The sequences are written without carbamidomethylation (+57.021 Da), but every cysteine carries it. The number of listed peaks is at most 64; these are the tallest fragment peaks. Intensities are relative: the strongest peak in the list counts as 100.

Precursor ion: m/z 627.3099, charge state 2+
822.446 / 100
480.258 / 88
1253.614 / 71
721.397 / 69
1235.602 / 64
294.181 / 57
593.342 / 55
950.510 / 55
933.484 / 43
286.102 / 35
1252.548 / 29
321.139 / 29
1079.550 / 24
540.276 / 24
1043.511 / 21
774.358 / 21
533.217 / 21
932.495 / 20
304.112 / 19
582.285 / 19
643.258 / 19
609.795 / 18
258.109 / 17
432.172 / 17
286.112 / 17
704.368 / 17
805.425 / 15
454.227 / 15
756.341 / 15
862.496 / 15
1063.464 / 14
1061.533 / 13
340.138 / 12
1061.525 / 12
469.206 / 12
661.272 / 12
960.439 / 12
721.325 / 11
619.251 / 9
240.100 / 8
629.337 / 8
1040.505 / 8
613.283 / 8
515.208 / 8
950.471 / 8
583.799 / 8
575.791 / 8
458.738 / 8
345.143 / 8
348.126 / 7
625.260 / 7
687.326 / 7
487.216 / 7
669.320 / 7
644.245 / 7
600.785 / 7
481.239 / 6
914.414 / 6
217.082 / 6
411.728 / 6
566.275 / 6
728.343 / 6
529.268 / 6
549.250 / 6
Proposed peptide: SSEQTQLWFK
Reliability: 0.99
Modified residues: none | Elemental formula: C57H84N14O18 | Calculated monoisotopic mass: 1252.6088 Da | Protein: Regulatory protein GntR HTH (Amuc_1673, B2UM47) | Protein positions: 162-171 | Protein's organism: Akkermansia muciniphila | Measured neutral mass: 1252.605 Da | Stretches of unproven order: F9-K10
Annotation:
m/z 217.08: int SE
m/z 258.11: int EQ
m/z 286.10: b3-H2O+
m/z 294.18: y2+
m/z 304.11: b3+
m/z 411.73: y6++
m/z 432.17: b4+
m/z 480.26: y3+
m/z 515.21: b5-H2O+
m/z 533.22: b5+
m/z 540.28: y8++
m/z 583.80: y9++
m/z 593.34: y4+
m/z 643.26: b6-H2O+
m/z 644.25: b6-NH3+
m/z 661.27: b6+
m/z 704.37: y5-NH3+
m/z 721.40: y5+
m/z 756.34: b7-H2O+
m/z 774.36: b7+
m/z 805.43: y6-NH3+
m/z 822.45: y6+
m/z 932.50: y7-H2O+
m/z 933.48: y7-NH3+
m/z 950.51: y7+
m/z 960.44: b8+
m/z 1061.53: y8-H2O+
m/z 1079.55: y8+
m/z 1253.61: prec+

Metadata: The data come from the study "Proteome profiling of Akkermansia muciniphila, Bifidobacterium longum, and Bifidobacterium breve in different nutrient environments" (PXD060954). This one is from Akkermansia muciniphila ATCC BAA-835. Cleavage enzyme: trypsin. Spectra from timsTOF Pro.